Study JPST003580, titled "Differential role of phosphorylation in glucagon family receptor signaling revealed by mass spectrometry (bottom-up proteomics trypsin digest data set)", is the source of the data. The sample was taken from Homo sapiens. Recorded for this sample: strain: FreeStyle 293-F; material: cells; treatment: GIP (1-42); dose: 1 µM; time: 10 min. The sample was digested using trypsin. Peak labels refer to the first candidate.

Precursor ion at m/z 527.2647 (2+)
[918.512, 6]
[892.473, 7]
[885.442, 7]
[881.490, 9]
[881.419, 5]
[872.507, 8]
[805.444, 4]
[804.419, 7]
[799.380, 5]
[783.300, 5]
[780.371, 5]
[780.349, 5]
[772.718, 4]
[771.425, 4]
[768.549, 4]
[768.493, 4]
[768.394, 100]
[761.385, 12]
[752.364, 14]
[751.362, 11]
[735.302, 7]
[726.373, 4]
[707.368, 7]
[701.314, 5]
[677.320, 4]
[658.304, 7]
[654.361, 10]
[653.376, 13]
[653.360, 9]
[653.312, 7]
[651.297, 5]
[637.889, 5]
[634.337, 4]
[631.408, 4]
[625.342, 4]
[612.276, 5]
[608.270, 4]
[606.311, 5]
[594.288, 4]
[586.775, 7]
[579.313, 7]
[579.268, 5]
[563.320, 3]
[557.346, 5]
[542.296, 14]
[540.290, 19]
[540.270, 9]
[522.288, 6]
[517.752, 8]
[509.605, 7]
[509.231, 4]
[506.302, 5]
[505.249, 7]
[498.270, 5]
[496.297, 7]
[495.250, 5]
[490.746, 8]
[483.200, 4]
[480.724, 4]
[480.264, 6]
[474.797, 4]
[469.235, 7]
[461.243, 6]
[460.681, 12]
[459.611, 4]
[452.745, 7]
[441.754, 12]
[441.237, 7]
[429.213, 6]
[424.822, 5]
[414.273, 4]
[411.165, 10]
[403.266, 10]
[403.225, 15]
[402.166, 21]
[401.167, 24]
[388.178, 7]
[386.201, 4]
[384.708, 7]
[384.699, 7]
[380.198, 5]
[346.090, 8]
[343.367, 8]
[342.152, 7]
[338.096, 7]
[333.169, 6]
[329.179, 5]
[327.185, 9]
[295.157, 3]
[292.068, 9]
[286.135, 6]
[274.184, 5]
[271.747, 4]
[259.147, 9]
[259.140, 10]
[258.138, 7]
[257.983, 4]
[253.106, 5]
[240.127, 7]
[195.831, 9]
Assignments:
- 274.18: y2+ +VR
- 403.23: y3+ +E
- 540.29: y4+ +H
- 653.38: y5+ +I
- 327.19: y5++
- 768.39: y6+ +D
- 384.70: y6++
- 881.49: y7+ +I
- 441.24: y7++
- 286.14: b2+ +(cam)-DI
- 401.17: b3+ +D
- 651.30: b5+ +IH
- 780.35: b6+ +E
- 386.20: y3-NH3+
- 522.29: y4-H2O+
- 751.36: y6-NH3+
- 258.14: a2+
Possible peptides:
  (cam)-DIDIHEVR [0.75]
  D(cam)IDIHEVR [0.15]
Localization is not certain.
Species: Homo sapiens